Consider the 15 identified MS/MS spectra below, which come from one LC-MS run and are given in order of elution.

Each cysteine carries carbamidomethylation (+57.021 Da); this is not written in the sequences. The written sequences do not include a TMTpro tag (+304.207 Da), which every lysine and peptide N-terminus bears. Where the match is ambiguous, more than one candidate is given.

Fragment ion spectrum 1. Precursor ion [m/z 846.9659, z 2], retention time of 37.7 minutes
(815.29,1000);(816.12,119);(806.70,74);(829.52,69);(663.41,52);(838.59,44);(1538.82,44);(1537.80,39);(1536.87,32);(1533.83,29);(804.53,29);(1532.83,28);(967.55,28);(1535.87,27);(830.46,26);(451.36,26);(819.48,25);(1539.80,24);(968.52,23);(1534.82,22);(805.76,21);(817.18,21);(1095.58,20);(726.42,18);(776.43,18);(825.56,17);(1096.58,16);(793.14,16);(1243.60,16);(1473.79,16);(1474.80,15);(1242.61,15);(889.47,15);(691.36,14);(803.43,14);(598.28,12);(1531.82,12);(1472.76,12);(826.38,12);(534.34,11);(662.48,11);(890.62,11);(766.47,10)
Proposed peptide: GTNNLYQM[Oxidation]K (confidence 90%)
Calculated mass: 1691.9162 Da
Order not fixed by the main ion series: G1-N4
Annotation: 451.36: y1+, 726.42: y3+, 691.36: b4+, 804.53: b5+, 967.55: b6+, 1095.58: b7+, 1242.61: b8+, 663.41: a4+, 1096.58: b7+ isotope

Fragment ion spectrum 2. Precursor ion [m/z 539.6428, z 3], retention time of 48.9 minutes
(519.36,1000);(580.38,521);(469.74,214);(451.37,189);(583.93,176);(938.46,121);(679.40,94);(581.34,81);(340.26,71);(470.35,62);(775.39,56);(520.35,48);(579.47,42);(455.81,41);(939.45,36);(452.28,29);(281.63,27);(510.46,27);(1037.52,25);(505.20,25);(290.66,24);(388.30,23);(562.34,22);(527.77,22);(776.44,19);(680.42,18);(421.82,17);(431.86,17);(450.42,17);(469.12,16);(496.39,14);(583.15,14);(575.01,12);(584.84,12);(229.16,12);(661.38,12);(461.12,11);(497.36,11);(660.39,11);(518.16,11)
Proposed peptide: QINDYVEK (confidence 99%)
Calculated mass: 1615.9067 Da
Order not fixed by the main ion series: Q1-N3
Annotation: 451.37: y1+, 580.38: y2+, 290.66: y2++, 679.40: y3+, 340.26: y3++, 660.39: b3+, 775.39: b4+, 388.30: b4++, 938.46: b5+, 469.74: b5++, 1037.52: b6+, 519.36: b6++, 562.34: y2-H2O+, 510.46: b6-H2O++, 583.93: b7++ or y7-H2O++, 452.28: y1+ isotope, 581.34: y2+ isotope, 680.42: y3+ isotope, 776.44: b4+ isotope

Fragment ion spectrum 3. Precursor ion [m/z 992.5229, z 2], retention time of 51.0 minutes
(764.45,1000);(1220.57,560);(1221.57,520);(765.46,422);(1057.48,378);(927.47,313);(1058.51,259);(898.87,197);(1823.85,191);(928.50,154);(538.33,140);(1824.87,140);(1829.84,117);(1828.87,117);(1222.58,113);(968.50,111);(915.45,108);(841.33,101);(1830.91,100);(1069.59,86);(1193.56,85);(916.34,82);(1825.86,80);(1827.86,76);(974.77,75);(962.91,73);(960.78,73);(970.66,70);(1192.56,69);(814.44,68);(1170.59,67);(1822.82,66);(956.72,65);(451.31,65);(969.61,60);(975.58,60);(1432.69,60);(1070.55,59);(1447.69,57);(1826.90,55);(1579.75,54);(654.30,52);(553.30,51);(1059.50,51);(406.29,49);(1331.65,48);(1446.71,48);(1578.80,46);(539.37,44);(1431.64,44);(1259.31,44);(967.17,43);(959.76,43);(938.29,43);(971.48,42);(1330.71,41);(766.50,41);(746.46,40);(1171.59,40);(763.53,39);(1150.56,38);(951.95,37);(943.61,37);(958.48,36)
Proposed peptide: TFTCTAAYPESK (confidence 99%)
Calculated mass: 1983.0269 Da
Order not fixed by the main ion series: P9-E10
Annotation: 451.31: y1+, 538.33: y2+, 764.45: y4+, 927.47: y5+, 1069.59: y7+, 1170.59: y8+, 1330.71: y9+, 1431.64: y10+, 1578.80: y11+, 406.29: b1+, 553.30: b2+, 654.30: b3+, 814.44: b4+, 915.45: b5+, 1057.48: b7+, 1220.57: b8+, 1446.71: b10+, 746.46: y4-H2O+, 968.50: b6-H2O+, 958.48: a6+, 1192.56: a8+, 539.37: y2+ isotope, 765.46: y4+ isotope, 928.50: y5+ isotope, 969.61: b6-H2O+ isotope, 1058.51: b7+ isotope, 1070.55: y7+ isotope, 1171.59: y8+ isotope, 1221.57: b8+ isotope, 1579.75: y11+ isotope

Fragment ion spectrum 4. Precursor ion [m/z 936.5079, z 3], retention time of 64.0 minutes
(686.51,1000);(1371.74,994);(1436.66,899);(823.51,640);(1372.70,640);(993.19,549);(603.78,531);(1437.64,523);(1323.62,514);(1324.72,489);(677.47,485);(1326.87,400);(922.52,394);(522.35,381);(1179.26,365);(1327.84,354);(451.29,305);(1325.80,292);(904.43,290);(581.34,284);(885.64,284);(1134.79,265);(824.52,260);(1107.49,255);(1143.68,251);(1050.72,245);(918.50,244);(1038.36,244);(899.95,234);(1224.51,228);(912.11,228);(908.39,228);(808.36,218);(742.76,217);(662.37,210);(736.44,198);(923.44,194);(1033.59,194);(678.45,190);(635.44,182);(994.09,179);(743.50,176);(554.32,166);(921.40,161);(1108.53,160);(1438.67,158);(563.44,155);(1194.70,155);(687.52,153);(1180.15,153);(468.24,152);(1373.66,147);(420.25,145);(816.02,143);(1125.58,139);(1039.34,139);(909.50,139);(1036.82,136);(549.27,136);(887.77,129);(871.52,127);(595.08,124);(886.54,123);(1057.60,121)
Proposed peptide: DSAVMDDSVVIPSHQVSTLAK (confidence 99%)
Calculated mass: 2806.5032 Da
Order not fixed by the main ion series: S2-M5, P12-H14
Annotation: 451.29: y1+, 522.35: y2+, 635.44: y3+, 736.44: y4+, 823.51: y5+, 922.52: y6+, 1050.72: y7+, 1371.74: y10+, 686.51: y10++, 885.64: y14++, 1194.70: y20++, 420.25: b1+, 808.36: b5+, 1038.36: b7+, 1125.58: b8+, 1224.51: b9+, 1323.62: b10+, 662.37: b10++, 1436.66: b11+, 993.19: b16++, 1036.82: b17++, 1143.68: b19++, 1179.26: b20++, 1033.59: y7-NH3+, 1107.49: b8-H2O+, 1134.79: b19-H2O++, 677.47: b4+ or y10-H2O++, 824.52: y5+ isotope, 1039.34: b7+ isotope, 1108.53: b8-H2O+ isotope, 1324.72: b10+ isotope, 1372.70: y10+ isotope, 1437.64: b11+ isotope

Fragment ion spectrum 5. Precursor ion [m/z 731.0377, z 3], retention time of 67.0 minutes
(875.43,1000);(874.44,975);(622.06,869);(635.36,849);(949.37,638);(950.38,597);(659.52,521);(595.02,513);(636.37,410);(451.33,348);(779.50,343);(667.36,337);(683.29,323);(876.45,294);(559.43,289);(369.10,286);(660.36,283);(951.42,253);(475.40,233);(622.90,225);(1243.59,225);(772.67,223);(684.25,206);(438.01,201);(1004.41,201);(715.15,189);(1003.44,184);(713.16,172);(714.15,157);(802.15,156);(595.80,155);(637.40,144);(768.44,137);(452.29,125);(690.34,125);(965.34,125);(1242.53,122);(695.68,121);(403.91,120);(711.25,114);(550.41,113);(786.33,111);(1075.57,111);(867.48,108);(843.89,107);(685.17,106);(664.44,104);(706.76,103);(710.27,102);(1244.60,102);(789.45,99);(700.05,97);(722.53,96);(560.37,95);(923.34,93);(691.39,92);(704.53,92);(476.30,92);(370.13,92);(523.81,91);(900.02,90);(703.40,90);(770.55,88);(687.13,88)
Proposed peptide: ACVPGCPAAEPSPASFLR (confidence 90%)
Calculated mass: 2190.0886 Da
Order not fixed by the main ion series: A1-V3, P4-G5, P7-A9, P11-S12, P13-R18
Annotation: 690.34: y6+, 874.44: y8+, 1003.44: y9+, 1242.53: y12+, 622.06: y12++, 635.36: b3+, 789.45: b5+, 949.37: b6+, 595.02: b9++, 659.52: b10++, 636.37: b3+ isotope

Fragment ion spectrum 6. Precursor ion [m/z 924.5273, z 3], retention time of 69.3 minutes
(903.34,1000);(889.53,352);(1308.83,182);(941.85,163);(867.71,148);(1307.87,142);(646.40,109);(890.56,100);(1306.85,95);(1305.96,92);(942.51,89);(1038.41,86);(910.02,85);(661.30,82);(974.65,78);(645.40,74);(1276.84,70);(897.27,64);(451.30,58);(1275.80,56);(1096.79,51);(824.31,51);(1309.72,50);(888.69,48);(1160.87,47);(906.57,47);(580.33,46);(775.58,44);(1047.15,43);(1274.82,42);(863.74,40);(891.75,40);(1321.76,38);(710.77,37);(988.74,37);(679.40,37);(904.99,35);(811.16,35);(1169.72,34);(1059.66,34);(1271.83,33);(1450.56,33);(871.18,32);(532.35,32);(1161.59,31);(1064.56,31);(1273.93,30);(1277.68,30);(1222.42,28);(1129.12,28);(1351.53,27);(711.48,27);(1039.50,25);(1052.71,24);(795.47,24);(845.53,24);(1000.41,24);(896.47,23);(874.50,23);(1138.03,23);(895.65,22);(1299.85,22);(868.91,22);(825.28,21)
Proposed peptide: EM[Oxidation]QDVDLAEVKPLVEK (confidence 99%)
Calculated mass: 2770.5608 Da
Order not fixed by the main ion series: M2-D4, V5-D6, P12-L13
Annotation: 451.30: y1+, 580.33: y2+, 679.40: y3+, 889.53: y5+, 1321.76: y6+, 811.16: y9++, 867.71: y10++, 974.65: y12++, 1169.72: y15++, 824.31: b4+, 1038.41: b6+, 1222.42: b8+, 1351.53: b9+, 1450.56: b10+, 941.85: b11++, 1047.15: b13++, 661.30: y3-H2O+ or y6++, 825.28: b4+ isotope, 890.56: y5+ isotope, 1039.50: b6+ isotope

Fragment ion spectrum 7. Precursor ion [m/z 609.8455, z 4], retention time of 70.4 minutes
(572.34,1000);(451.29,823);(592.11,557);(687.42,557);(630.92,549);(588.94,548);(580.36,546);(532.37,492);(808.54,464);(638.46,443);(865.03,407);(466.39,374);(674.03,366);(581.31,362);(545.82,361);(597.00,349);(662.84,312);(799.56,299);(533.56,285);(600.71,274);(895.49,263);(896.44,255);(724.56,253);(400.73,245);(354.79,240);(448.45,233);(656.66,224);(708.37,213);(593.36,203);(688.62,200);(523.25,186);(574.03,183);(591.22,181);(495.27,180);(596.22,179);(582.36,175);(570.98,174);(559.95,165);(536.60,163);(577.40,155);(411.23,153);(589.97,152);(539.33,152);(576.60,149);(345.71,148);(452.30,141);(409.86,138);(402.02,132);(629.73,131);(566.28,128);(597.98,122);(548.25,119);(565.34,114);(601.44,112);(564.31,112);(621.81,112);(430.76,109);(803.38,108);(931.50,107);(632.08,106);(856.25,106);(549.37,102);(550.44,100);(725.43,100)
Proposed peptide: IQAGEGETAVLNQLQEK (confidence 99%)
Calculated mass: 2435.3517 Da
Order not fixed by the main ion series: I1-E7, N12-Q13
Annotation: 451.29: y1+, 580.36: y2+, 708.37: y3+, 532.37: y6++, 588.94: y7++, 638.46: y8++, 674.03: y9++, 724.56: y10++, 545.82: b8++, 630.92: b10++, 687.42: b11++, 808.54: b13++, 865.03: b14++, 931.50: y5-H2O+, 572.34: b9-H2O++, 803.38: b5+ or y4-H2O+, 452.30: y1+ isotope

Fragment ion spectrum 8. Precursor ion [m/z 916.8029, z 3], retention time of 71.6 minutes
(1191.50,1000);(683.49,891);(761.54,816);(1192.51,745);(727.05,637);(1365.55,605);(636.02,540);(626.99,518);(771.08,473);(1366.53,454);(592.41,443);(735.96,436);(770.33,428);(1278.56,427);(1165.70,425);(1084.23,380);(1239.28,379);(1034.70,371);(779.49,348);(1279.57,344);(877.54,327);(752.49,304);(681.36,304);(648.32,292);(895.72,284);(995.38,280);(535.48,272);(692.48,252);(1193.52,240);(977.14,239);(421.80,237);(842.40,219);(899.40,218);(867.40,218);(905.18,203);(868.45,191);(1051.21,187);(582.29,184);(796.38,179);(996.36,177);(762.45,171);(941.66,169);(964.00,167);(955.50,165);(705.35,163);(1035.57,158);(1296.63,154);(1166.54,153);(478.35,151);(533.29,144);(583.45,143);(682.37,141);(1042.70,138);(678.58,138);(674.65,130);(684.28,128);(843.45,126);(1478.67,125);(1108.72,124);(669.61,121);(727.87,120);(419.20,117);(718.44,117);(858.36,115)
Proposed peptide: LDDGHLNNSLSSPVQADVYFPR (confidence 99%)
Calculated mass: 2747.3839 Da
Order not fixed by the main ion series: L1-D2, P13-V14, P21-R22
Annotation: 419.20: y3+, 582.29: y4+, 681.36: y5+, 796.38: y6+, 867.40: y7+, 995.38: y8+, 1191.50: y10+, 1278.56: y11+, 1365.55: y12+, 683.49: y12++, 1478.67: y13+, 1051.21: y19++, 1108.72: y20++, 533.29: b2+, 648.32: b3+, 705.35: b4+, 842.40: b5+, 421.80: b5++, 955.50: b6+, 478.35: b6++, 535.48: b7++, 592.41: b8++, 636.02: b9++, 692.48: b10++, 735.96: b11++, 779.49: b12++, 877.54: b14++, 941.66: b15++, 977.14: b16++, 1034.70: b17++, 1084.23: b18++, 1165.70: b19++, 1239.28: b20++, 770.33: b12-H2O++, 682.37: y5+ isotope, 843.45: b5+ isotope, 996.36: y8+ isotope, 1192.51: y10+ isotope, 1279.57: y11+ isotope, 1366.53: y12+ isotope

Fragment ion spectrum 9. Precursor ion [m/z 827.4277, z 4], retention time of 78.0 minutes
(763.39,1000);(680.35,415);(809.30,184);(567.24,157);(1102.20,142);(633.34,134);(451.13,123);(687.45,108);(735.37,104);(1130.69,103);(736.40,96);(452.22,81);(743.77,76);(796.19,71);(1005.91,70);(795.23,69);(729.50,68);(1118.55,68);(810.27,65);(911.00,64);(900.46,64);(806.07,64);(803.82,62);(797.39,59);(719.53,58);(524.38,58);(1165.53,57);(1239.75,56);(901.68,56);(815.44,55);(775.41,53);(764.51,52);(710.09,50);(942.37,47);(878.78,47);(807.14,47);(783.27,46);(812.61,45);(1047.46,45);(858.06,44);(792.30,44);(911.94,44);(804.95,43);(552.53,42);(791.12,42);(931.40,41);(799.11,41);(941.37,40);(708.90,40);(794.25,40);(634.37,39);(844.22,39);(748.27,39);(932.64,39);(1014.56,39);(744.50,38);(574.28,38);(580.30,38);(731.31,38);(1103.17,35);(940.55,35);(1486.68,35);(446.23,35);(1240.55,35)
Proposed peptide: TVQPVAM[Oxidation]GPDGLPVDASSVSNNYIQTLGR (confidence 90%)
Calculated mass: 3305.6886 Da
Order not fixed by the main ion series: T1-Q3, P4-V5, P9-L12, P13-V19, S20-Y23, T26-R29
Annotation: 446.23: y4+, 574.28: y5+, 687.45: y6+, 1165.53: y10+, 911.00: y17++, 1102.20: y21++, 1130.69: y22++, 1239.75: y24++, 633.34: b3+, 900.46: b6+, 451.13: b6++, 1047.46: b7+, 1486.68: b12+, 634.37: b3+ isotope

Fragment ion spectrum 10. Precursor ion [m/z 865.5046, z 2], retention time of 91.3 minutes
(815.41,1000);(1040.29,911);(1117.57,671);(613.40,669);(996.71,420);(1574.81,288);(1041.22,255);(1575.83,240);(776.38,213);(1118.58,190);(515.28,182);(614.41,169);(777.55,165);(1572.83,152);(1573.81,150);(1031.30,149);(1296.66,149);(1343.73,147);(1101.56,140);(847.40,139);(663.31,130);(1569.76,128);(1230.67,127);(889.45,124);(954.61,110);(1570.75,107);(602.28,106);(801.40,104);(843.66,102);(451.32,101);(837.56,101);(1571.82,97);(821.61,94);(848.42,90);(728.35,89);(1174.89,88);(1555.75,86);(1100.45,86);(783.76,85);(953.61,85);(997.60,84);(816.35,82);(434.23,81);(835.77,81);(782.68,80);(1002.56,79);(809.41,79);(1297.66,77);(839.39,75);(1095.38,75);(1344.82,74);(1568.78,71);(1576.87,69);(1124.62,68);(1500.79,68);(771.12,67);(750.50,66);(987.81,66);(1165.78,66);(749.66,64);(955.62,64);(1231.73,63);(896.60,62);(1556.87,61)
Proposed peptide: ETQILLDLLPDR (confidence 99%)
Calculated mass: 1728.9946 Da
Order not fixed by the main ion series: T2-Q3, P10-D11
Annotation: 613.40: y5+, 728.35: y6+, 954.61: y8+, 1296.66: y11+, 434.23: b1+, 663.31: b3+, 776.38: b4+, 889.45: b5+, 1002.56: b6+, 1117.57: b7+, 1230.67: b8+, 1343.73: b9+, 1555.75: b11+, 614.41: y5+ isotope, 955.62: y8+ isotope, 1118.58: b7+ isotope, 1231.73: b8+ isotope, 1297.66: y11+ isotope, 1344.82: b9+ isotope, 1556.87: b11+ isotope

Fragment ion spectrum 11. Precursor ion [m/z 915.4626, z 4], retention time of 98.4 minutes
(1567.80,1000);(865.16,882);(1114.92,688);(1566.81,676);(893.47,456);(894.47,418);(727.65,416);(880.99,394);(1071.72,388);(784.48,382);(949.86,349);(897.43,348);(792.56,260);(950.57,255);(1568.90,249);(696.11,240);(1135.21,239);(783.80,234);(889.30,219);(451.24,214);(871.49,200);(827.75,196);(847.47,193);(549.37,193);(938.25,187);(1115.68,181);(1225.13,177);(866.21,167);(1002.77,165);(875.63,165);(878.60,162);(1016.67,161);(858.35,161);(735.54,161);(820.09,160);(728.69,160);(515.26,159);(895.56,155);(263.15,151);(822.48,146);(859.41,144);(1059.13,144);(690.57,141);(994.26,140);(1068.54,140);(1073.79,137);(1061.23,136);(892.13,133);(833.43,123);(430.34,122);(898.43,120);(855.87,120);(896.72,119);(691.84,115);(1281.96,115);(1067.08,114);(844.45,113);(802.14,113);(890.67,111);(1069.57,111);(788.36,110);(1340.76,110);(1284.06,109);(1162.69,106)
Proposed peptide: LAQDDLHIMDSLELPTGDPQYLTELAHYR (confidence 90%)
Calculated mass: 3657.8310 Da
Order not fixed by the main ion series: L1-D5, L6-H7, M9-E13, P15-D18, P19-L22, E24-R29
Annotation: 788.36: y6+, 889.30: y7+, 696.11: y11++, 880.99: y15++, 1225.13: y21++, 1281.96: y22++, 847.47: b5+, 893.47: b13++, 949.86: b14++, 1135.21: b18++, 871.49: y7-H2O+, 1068.54: b17-H2O++, 549.37: b7++ or y14-H2O+++

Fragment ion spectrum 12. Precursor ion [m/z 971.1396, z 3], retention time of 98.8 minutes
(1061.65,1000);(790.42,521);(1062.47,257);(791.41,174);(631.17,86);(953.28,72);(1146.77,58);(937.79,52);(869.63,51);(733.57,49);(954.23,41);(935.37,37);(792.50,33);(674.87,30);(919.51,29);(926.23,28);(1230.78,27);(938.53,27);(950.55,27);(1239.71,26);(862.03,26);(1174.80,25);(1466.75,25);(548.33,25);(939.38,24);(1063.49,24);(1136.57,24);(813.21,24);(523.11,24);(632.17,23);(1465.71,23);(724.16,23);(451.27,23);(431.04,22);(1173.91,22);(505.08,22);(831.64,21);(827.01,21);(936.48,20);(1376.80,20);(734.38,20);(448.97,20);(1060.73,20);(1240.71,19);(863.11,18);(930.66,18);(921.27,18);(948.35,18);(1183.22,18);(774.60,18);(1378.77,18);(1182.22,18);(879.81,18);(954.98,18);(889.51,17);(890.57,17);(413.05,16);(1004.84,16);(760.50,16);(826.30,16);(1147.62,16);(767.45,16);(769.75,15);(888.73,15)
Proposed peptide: EECNLWTEVWQENVPGSFGGIR (confidence 90%)
Calculated mass: 2910.3931 Da
Order not fixed by the main ion series: E2-L5, T7-V9, Q11-V14, P15-R22
Annotation: 790.42: y8+, 631.17: y12++, 724.16: y13++, 1239.71: y21++, 950.55: b5+, 1136.57: b6+, 1465.71: b9+, 1061.65: b14++, 791.41: y8+ isotope, 1466.75: b9+ isotope

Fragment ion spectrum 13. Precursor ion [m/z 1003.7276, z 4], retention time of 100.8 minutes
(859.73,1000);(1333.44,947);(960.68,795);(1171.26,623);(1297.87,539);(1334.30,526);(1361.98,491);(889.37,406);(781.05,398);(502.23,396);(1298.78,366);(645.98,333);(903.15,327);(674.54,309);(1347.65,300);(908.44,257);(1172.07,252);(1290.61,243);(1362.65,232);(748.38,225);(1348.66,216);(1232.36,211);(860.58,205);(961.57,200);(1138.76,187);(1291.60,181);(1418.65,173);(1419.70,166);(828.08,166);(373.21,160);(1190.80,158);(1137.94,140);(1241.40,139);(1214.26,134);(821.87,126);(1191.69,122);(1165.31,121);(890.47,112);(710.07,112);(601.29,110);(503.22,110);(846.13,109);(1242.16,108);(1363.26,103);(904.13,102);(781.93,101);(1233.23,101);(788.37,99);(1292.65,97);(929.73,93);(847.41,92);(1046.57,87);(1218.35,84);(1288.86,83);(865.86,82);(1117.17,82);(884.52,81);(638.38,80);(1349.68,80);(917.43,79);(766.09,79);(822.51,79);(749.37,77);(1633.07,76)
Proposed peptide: VGDEFHWVNGDPFDPDTFTIAGPGECVFVEPTR (confidence 90%)
Calculated mass: 4010.8746 Da
Order not fixed by the main ion series: V1-D11, P12-F13, P15-T17, P23-C26, P31-R33
Annotation: 373.21: y3+, 502.23: y4+, 601.29: y5+, 748.38: y6+, 847.41: y7+, 1290.61: y11+, 645.98: y11++, 1347.65: y12+, 674.54: y12++, 1418.65: y13+, 710.07: y13++, 781.05: b11++, 903.15: b13++, 960.68: b14++, 1117.17: b17++, 1190.80: b18++, 1241.40: b19++, 1297.87: b20++, 1333.44: b21++, 1361.98: b22++, 1288.86: b20-H2O++, 503.22: y4+ isotope, 749.37: y6+ isotope, 1291.60: y11+ isotope, 1348.66: y12+ isotope, 1419.70: y13+ isotope

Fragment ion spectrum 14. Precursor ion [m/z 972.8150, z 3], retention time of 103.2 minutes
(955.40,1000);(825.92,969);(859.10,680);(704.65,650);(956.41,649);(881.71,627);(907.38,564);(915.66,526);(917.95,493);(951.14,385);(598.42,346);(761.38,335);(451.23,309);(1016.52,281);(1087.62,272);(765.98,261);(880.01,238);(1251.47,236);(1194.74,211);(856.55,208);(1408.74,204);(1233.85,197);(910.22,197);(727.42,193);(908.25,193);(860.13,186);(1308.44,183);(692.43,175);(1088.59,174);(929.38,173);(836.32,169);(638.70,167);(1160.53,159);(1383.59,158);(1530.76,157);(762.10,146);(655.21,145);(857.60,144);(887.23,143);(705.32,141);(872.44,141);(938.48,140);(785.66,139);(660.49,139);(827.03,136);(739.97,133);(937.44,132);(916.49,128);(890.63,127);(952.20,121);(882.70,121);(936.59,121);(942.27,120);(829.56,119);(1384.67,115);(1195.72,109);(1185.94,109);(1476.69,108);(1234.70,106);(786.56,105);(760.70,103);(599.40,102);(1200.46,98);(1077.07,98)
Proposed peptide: TEFSEENLEFWLACEEFK (confidence 90%)
Calculated mass: 2915.4185 Da
Order not fixed by the main ion series: T1-E9
Annotation: 451.23: y1+, 598.42: y2+, 727.42: y3+, 856.55: y4+, 1016.52: y5+, 1087.62: y6+, 1383.59: b9+, 692.43: b9++, 1530.76: b10+, 765.98: b10++, 859.10: b11++, 915.66: b12++, 951.14: b13++, 1233.85: b17++, 599.40: y2+ isotope, 857.60: y4+ isotope, 1088.59: y6+ isotope, 1384.67: b9+ isotope

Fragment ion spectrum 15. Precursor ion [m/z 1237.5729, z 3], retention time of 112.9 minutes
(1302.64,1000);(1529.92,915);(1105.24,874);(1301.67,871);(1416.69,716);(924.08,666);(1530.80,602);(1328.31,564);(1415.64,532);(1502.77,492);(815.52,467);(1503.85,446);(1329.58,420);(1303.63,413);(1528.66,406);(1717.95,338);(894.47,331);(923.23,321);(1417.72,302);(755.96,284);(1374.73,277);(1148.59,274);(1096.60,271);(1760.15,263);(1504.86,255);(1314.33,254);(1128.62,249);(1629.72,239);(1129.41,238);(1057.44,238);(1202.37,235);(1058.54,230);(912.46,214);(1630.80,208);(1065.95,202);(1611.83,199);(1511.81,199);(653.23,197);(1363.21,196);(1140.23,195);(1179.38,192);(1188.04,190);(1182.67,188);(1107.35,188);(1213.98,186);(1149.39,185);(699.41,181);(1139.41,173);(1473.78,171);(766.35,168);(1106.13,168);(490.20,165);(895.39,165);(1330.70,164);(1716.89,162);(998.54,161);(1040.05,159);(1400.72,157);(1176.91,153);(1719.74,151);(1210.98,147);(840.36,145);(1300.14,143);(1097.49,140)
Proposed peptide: YEEGESEAESITSFMDVSNPFYQLYDTVR (confidence 99%)
Calculated mass: 3709.6942 Da
Order not fixed by the main ion series: Y1-E5, S6-E7, A8-I11, S13-V17, S18-N19, P20-F21, D26-T27, V28-R29
Annotation: 490.20: y4+, 653.23: y5+, 766.35: y6+, 894.47: y7+, 1057.44: y8+, 1301.67: y10+, 1502.77: y12+, 912.46: b5+, 1128.62: b7+, 1528.66: b11+, 1629.72: b12+, 815.52: b12++, 1105.24: b17++, 1529.92: b24++, 1719.74: b27++, 1148.59: y19++ or b18++, 1415.64: b10+ or y11+, 1716.89: y14+ or b13+, 895.39: y7+ isotope, 1503.85: y12+ isotope, 1630.80: b12+ isotope

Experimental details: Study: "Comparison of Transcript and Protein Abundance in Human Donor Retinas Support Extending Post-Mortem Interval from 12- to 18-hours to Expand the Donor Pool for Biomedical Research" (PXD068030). The analysed material came from Homo sapiens. Sample details: material: retina (macular punch inferior to fovea); mixed in multiplex: post-mortem interval 12 h and 18 h, 7 donors; fraction: high pH fraction 25% acetonitrile. The digest was prepared with trypsin. Spectra were recorded on Orbitrap Eclipse using CID fragmentation. Fragment m/z values are accurate only to about 0.5.